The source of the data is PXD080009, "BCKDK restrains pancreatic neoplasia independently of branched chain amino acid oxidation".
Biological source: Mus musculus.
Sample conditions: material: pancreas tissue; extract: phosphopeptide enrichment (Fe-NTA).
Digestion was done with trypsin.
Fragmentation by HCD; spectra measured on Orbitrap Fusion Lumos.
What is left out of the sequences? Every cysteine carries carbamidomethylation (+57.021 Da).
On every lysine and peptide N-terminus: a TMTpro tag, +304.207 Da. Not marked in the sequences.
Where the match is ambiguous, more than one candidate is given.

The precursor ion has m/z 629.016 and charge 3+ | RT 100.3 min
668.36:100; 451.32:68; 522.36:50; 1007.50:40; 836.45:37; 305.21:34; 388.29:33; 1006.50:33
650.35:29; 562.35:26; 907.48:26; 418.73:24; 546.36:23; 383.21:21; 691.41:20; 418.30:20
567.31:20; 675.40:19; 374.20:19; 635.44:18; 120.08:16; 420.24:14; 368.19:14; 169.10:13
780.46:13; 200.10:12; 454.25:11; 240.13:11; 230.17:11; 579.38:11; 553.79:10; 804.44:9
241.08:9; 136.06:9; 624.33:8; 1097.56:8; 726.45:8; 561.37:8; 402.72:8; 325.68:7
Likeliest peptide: unidentified